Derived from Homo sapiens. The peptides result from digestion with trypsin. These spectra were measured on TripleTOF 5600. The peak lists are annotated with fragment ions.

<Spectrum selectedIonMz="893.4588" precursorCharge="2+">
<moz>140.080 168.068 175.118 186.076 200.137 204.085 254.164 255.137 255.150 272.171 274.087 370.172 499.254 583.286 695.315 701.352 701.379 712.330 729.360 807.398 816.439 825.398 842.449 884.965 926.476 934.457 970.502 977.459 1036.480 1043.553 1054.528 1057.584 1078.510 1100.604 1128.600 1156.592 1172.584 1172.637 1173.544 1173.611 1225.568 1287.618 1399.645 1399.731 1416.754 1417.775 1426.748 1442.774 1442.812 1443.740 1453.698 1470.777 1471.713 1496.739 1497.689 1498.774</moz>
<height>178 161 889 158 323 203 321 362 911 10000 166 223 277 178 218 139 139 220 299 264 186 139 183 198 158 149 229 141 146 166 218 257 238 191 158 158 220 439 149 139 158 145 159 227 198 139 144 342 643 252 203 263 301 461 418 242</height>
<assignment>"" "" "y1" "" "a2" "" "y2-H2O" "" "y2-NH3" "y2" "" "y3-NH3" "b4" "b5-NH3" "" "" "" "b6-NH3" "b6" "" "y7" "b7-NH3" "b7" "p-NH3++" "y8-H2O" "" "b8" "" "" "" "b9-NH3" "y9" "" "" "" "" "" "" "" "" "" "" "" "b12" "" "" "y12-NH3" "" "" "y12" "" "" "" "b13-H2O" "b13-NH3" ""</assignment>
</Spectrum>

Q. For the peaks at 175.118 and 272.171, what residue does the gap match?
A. The residue matching the gap of 97.053 is proline (P), residue mass 97.053.

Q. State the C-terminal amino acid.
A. The residue is arginine (R).

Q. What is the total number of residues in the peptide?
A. The peptide has 15 residues.

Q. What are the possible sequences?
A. NIDRTELQTITNDPR
Confidence: 99%
Close rivals: none in contention

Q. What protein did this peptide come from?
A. Collagen alpha-3(VI) chain (COL6A3, P12111), residues 1577 to 1591.